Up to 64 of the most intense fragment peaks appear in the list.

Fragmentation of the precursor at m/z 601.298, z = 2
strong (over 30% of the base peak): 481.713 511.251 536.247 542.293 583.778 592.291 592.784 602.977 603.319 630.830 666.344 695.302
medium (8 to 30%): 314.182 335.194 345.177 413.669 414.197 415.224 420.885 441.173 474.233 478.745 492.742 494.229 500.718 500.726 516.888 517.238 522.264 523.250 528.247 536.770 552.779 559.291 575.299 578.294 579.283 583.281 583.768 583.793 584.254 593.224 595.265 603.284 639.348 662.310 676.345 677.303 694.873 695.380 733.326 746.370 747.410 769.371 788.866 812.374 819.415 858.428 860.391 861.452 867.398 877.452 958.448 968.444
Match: TYRDPSFTSK 90%
PTMs: none; Chemical formula: C53H80N14O18; Calculated mass: 1200.5775 Da; Share of listed intensity explained: 22%; Bonds covered: 4 of 9; Measured neutral mass: 1200.581 Da
Peaks accounted for:
* 335.194 = y3
* 528.247 = b9^2
* 536.247 = b4
* 592.291 = precursor-H2O^2
* 592.784 = precursor-NH3^2
* 666.344 = y6
* 867.398 = b7
* 968.444 = b8

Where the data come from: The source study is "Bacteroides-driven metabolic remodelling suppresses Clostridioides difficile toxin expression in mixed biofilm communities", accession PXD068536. The material is from Phocaeicola dorei CL02T00C15. Conditions of this sample: strain: CL02T00C15; medium: SAB+ broth. Peptides were produced with trypsin as the protease. MS/MS acquired on timsTOF Pro.